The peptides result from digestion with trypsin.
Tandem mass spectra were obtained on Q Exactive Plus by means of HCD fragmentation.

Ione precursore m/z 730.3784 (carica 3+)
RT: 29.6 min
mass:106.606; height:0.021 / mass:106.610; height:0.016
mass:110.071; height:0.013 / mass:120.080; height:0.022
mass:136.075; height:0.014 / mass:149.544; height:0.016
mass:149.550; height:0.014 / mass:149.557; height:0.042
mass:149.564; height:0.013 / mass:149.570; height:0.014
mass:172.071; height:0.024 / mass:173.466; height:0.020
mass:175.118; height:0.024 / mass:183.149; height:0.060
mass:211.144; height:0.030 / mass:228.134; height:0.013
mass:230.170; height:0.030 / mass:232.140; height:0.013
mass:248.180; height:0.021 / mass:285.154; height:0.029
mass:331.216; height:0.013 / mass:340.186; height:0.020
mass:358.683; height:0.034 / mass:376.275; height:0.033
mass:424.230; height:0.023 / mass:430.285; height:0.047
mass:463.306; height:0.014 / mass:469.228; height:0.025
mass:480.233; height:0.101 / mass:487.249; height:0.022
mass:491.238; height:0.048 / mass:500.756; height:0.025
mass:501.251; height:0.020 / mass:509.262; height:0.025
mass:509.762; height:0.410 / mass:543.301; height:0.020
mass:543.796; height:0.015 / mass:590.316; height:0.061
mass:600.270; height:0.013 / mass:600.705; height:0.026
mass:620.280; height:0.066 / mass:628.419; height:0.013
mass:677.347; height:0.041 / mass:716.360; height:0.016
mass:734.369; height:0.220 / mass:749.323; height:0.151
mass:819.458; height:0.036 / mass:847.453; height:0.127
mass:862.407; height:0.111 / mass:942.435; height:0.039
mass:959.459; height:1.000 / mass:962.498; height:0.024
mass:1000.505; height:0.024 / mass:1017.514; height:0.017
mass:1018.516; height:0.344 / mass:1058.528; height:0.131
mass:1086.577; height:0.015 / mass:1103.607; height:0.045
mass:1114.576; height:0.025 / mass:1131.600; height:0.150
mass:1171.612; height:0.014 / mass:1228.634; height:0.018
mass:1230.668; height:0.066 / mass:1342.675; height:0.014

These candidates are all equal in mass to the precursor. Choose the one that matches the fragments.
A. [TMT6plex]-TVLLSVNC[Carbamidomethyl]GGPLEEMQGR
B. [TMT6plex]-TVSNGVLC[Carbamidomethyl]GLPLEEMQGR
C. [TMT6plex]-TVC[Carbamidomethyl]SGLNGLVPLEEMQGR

C: [TMT6plex]-TVC[Carbamidomethyl]SGLNGLVPLEEMQGR. In terms of matched b and y ions, the counts are 11 for A, 11 for B and 21 for C.

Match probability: 0.99
Matched peaks:
172.07: int NG
175.12: y1
183.15: int PL-CO
211.14: int PL
228.13: int LN
230.17: intact tag
232.14: y2
285.15: int GLN
331.22: b1
340.19: int PLE
430.29: b2
469.23: int PLEE
480.23: y8 2+
491.24: y4
590.32: b3
600.27: int PLEEM
620.28: y5
677.35: b4
716.36: b5-H2O
734.37: b5
749.32: y6
819.46: a6
847.45: b6
862.41: y7
942.44: y8-NH3
959.46: y8
1000.51: b8-H2O
1018.52: b8
1058.53: y9
1103.61: a9
1114.58: b9-NH3
1131.60: b9
1171.61: y10
1228.63: y11
1230.67: b10
1342.68: y12